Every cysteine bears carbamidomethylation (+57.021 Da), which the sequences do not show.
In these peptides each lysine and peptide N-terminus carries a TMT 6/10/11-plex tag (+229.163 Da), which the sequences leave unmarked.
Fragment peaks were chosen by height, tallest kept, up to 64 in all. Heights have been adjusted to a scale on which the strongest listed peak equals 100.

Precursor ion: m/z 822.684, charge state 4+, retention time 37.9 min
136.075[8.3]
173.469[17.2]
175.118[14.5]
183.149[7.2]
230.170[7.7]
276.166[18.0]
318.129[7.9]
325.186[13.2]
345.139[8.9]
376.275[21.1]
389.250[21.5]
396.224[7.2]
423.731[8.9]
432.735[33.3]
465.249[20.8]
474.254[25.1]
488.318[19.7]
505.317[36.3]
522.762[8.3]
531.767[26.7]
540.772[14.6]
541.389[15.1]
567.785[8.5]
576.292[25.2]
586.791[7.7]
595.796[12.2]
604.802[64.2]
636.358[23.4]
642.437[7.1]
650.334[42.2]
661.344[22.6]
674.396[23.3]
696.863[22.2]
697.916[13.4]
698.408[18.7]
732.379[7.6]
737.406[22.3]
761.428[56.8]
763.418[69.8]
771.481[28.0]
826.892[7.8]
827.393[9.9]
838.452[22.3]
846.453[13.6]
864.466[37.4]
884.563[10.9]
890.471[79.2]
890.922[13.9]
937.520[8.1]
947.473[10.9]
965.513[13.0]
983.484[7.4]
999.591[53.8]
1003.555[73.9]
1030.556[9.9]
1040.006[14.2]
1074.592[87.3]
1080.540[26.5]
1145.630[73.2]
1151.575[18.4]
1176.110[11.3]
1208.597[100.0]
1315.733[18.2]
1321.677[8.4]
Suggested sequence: VLVTEIDPINALQAAMAGYEVTTMEK, carrying a sodium ion in place of a proton (+21.982 Da) at an undetermined site (confidence 90%)
Protein match: Adenosylhomocysteinase (CTHT_0031560, G0S4M7) | Residues: 242-267 | Taxon: Chaetomium thermophilum | Neutral mass: 3286.707 Da
Marked peaks: 136.075 imm Y, 230.170 whole tag, 376.275 y1, 505.317 y2, 541.389 b3, 636.358 y3, 642.437 b4, 737.406 y4, 771.481 b5, 826.892 y13++, 827.393 y13++ iso1, 838.452 y5, 884.563 b6, 890.922 y14++, 937.520 y6, 947.473 y15++, 999.591 b7, 1040.006 y17++

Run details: The material is from Thermochaetoides thermophila. Recorded for this sample: strain: CGMCC 3.17990; material: mycelium; medium: CCM medium; time: 3 days growth; temperature: 30, 50 and 55 °C mixed in one TMT set; fraction: 12. The proteins were cleaved with trypsin. The instrument was Q Exactive Plus, and the fragmentation method was HCD.